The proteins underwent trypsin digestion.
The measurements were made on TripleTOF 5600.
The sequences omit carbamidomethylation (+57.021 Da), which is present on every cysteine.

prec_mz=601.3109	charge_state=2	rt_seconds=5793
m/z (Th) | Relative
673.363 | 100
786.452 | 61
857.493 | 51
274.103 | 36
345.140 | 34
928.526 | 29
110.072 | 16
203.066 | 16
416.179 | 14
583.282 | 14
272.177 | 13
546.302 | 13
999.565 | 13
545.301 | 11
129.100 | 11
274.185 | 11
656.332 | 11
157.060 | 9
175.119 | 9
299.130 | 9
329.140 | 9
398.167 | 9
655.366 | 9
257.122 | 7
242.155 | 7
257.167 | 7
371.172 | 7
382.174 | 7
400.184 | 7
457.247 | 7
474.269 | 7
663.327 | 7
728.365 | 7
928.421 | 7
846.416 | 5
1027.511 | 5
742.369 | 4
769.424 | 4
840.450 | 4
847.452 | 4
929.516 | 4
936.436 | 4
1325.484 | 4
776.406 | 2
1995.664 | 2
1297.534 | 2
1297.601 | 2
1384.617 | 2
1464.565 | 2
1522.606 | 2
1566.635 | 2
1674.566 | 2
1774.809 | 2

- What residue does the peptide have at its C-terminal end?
  Arginine, symbol R.

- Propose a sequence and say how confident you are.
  {"SDAAAIQAAEVR": "firm"}

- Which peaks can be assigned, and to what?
  673.363 [y6] | 786.452 [y7] | 857.493 [y8] | 274.103 [b3] | 345.140 [b4] | 928.526 [y9] | 203.066 [b2] | 416.179 [b5] | 999.565 [y10] | 545.301 [y5] | 274.185 [y2] | 656.332 [y6-17] | 175.119 [y1] | 398.167 [b5-18] | 400.184 [int QAAE] | 457.247 [y4-17] | 474.269 [y4] | 728.365 [b8] | 928.421 [b10] | 1027.511 [b11] | 769.424 [y7-17] | 840.450 [y8-17]

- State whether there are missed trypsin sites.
  Zero.

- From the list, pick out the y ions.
  y1, y2, y4, y5, y6, y7, y8, y9 and y10.

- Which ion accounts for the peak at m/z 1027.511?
  The m/z 1027.511 peak is b11, meaning the first 11 residues (SDAAAIQAAEV), charge 1+.